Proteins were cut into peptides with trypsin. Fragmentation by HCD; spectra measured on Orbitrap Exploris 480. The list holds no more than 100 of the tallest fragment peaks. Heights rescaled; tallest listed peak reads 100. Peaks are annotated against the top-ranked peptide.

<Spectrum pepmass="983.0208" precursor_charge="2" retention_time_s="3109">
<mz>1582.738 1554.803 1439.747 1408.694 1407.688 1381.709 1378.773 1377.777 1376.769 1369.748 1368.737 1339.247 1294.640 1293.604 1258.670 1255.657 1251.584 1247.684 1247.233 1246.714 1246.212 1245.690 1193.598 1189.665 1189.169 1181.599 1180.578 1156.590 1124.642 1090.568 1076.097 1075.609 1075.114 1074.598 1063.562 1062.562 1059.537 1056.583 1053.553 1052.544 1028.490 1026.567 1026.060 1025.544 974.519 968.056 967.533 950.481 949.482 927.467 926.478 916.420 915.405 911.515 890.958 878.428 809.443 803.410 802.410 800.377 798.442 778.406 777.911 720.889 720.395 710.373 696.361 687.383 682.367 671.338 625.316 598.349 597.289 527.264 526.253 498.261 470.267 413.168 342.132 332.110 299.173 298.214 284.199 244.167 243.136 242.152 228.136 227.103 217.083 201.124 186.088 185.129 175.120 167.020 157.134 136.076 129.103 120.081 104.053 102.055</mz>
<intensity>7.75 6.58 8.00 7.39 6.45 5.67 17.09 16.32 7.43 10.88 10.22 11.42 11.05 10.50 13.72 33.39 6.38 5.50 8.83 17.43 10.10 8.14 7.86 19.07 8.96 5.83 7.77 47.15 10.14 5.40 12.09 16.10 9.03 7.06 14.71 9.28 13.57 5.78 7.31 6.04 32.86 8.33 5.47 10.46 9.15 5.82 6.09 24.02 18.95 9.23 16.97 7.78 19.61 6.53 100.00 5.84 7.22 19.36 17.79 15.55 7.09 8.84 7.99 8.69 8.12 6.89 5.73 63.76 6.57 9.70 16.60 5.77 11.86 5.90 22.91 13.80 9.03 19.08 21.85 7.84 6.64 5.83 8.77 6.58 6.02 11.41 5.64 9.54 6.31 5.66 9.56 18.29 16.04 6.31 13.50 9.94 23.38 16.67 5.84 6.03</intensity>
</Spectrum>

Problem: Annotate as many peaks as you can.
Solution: [(102.055, "Imm-E"), (104.053, "Imm-M"), (120.081, "Imm-F"), (157.134, "a2"), (175.120, "y1"), (185.129, "b2"), (284.199, "int ALV"), (342.132, "int PED"), (413.168, "int APED"), (498.261, "a5"), (526.253, "b5"), (597.289, "b6"), (671.338, "y5"), (710.373, "b7"), (720.395, "y12 2+"), (777.911, "y13 2+"), (778.406, "y13 2+ 13C"), (800.377, "y6"), (809.443, "b8"), (890.958, "y15 2+"), (915.405, "y7"), (926.478, "y16 2+"), (1028.490, "y8"), (1156.590, "y9"), (1255.657, "y10"), (1368.737, "y11"), (1369.748, "y11 13C"), (1554.803, "y13")]

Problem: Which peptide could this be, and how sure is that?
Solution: LAPEDALVKLDEFFMAR 99%

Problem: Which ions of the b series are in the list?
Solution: b2, b5, b6, b7 and b8.

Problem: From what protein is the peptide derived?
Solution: Glycine--tRNA ligase beta subunit (glyS, Q72AU3, Nitratidesulfovibrio vulgaris), residues 517 to 533.